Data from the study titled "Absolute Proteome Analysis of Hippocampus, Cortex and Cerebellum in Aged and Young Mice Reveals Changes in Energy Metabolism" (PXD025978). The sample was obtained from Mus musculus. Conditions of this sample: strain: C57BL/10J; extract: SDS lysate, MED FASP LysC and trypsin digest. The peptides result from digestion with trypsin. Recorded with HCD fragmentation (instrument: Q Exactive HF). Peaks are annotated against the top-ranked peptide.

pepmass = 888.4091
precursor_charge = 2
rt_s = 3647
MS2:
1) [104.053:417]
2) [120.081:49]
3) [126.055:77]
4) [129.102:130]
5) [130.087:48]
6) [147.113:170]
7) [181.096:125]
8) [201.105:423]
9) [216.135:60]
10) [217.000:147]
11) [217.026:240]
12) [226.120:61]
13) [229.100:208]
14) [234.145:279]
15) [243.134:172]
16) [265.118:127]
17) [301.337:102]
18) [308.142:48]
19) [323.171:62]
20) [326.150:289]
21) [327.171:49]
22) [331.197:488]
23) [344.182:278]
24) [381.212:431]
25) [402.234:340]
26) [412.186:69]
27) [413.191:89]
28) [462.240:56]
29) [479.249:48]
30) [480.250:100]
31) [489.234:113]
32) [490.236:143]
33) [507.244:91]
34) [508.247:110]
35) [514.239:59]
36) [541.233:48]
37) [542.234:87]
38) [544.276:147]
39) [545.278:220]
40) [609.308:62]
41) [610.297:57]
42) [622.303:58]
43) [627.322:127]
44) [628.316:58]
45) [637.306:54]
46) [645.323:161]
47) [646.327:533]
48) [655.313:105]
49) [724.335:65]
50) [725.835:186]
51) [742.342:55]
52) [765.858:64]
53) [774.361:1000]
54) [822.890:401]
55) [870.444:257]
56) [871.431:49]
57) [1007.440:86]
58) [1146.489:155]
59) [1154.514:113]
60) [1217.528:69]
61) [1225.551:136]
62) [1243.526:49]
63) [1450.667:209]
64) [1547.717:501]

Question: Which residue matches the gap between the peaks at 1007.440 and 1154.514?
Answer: The peaks are 147.074 apart, matching phenylalanine (F) with residue mass 147.068.

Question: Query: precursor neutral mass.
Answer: It comes to 1774.804 Da, via (m/z − 1.00728) × 2.

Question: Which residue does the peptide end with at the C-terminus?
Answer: K, lysine.

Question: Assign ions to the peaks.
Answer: 147.113: y1 +K, 234.145: y2 +S, 331.197: y3 +P, 402.234: y4 +A, 1007.440: y10, 1154.514: y11 +F, 1225.551: y12 +A, 1450.667: y14 +PQ, 725.835: y14^2, 1547.717: y15 +P, 774.361: y15^2, 822.890: y16^2 +P, 229.100: b2 +MP, 326.150: b3 +P, 622.303: b6 +PQA, 129.102: y1-18, 130.087: y1-17, 216.135: y2-18, 308.142: b3-18, 201.105: a2, 226.120: internal PQ, 323.171: internal PPQ, 104.053: imm(M), 120.081: imm(F)

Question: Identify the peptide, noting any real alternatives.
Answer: MPPPQAFTCNTADAPSK
Match confidence: high, 99%

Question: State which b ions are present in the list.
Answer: b2, b3 and b6.

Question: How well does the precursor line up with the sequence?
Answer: The m/z should be 888.4082 in theory, so the error is +1.0 ppm.

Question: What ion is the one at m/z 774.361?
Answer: The ion y15^2 accounts for m/z 774.361: the last 15 residues (PPQAFTCNTADAPSK), charge 2+.

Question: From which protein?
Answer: Mitochondrial Rho GTPase 1 (Rhot1, Q8BG51), residues 564 to 580.